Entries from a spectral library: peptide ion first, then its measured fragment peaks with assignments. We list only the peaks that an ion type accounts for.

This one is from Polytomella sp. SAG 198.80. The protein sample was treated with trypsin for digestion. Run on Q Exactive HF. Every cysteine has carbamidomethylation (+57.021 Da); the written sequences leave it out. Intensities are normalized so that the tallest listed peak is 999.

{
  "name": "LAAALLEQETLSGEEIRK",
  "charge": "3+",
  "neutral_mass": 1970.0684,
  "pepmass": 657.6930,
  "mz": [157.132, 185.127, 214.117, 256.164, 327.201, 636.325, 700.845, 709.848, 731.396, 766.394, 818.430, 904.452, 931.519, 1032.559, 1161.597, 1289.652, 1418.690],
  "intensity": [115, 168, 235, 185, 153, 203, 172, 110, 710, 201, 980, 94, 552, 973, 795, 999, 699],
  "annotation": ["a2+", "b2+", "AAA internal", "b3+", "b4+", "y11-H2O++", "y12-H2O++", "y12++", "y6+", "y13++", "y7+", "b17-NH3++", "y8+", "y9+", "y10+", "y11+", "y12+"]
}
Confidence: secure, 99%